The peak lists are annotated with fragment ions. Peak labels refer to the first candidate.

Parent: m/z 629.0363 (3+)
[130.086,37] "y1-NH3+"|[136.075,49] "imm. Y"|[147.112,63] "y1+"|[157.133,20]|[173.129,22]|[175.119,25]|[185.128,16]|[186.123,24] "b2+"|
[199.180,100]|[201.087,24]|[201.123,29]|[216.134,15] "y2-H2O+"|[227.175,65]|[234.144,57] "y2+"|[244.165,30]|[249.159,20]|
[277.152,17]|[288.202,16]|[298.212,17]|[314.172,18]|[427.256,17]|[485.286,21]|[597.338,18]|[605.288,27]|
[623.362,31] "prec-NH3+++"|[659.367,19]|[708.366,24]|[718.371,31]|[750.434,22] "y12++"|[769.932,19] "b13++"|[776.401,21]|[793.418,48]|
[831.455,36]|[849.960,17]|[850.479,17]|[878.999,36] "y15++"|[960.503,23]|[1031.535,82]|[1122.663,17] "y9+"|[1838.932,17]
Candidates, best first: {"KGTVYLTPYRVIFLSK": 0.90}
Modified residues: none | Formula: C91H145N21O22 | Error: -0.1 ppm | Cleavages seen: 7 of 15

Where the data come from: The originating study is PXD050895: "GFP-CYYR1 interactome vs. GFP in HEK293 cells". Source species: Homo sapiens. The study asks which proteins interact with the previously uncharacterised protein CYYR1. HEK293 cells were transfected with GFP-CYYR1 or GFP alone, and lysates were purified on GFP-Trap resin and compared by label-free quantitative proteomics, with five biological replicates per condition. Sample conditions: strain: HEK293; material: cell lysate; extract: GFP-Trap affinity pull-down. Digestion: trypsin. Fragmentation was carried out by HCD, with Q Exactive HF-X as the instrument.